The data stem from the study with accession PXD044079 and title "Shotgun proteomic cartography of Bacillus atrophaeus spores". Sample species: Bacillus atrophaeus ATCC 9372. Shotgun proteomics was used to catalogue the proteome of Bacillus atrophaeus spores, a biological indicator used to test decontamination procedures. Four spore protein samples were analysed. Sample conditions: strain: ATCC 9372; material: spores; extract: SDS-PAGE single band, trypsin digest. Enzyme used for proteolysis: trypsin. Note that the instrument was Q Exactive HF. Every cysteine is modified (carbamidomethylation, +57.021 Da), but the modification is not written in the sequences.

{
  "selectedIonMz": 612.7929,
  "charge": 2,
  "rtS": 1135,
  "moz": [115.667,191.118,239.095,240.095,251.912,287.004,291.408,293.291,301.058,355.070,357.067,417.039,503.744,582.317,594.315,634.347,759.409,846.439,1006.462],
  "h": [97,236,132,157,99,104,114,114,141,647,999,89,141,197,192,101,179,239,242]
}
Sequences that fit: {"AFCSGGDQKVR": "fairly confident, 90%"}
PTMs: only the fixed ones | Theoretical neutral mass: 1223.5717 Da | Matched intensity: 25% | Bond coverage: 3 of 10 | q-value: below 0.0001 | Organism: Bacillus atrophaeus
Explained peaks:
ion	m/z
y7	759.409
y8	846.439
y9	1006.462
y9++	503.744
a2	191.118